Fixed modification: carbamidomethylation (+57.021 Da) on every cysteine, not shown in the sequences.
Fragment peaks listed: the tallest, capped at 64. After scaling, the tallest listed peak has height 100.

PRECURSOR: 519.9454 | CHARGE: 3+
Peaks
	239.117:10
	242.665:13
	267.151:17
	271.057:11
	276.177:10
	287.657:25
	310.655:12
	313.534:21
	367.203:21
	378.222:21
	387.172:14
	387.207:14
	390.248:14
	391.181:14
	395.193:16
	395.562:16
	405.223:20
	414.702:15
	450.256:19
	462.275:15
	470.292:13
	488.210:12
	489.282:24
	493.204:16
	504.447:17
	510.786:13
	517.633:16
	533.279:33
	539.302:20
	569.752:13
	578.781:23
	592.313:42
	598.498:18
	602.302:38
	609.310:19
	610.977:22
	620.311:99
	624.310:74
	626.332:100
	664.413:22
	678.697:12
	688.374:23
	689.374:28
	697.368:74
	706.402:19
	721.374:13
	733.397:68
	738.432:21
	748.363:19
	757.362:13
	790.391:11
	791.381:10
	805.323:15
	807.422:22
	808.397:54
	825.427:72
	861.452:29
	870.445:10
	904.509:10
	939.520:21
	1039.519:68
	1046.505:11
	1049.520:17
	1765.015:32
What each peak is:
| m/z | ion |
|---|---|
| 276.177 | a(2) |
| 310.655 | b(5)(2+) |
| 367.203 | b(6)(2+) |
| 387.207 | b(3)-18 |
| 405.223 | b(3) |
| 533.279 | b(4) |
| 539.302 | y(4) |
| 592.313 | a(5) |
| 602.302 | b(5)-18 |
| 609.310 | y(5)-17 |
| 620.311 | b(5) |
| 626.332 | y(5) |
| 697.368 | y(6) |
| 733.397 | b(6) |
| 807.422 | y(7)-18 |
| 808.397 | y(7)-17 |
| 825.427 | y(7) |
| 861.452 | b(7) |
Putative peptide: RFTQSLQASLNHR 99%
Formula: C66H108N24O20
Mass error: -1.8 ppm
Organism: Mus musculus
Precursor neutral mass: 1556.814 Da
Residues the ladder does not order: R1-T3, L10-R13

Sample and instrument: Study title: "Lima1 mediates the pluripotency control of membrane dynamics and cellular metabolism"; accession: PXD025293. The sample was sourced from Mus musculus. The study examines the role of Lima1 in mouse embryos and pluripotent stem cells, including its control by the naive pluripotency circuit and its function in membrane blebbing and mitochondrial energetics. This proteomics dataset identifies potential Lima1 interactors by proximity-dependent biotinylation followed by enrichment of biotinylated peptides. The sample: treatment: proximity-dependent biotinylation of Lima1 interactors; extract: anti-biotin antibody enrichment of biotinylated peptides. The protein sample was treated with trypsin for digestion. The peptides were measured on timsTOF Pro. Fragment peaks have been charge-reduced to 1+ wherever their charge could be determined.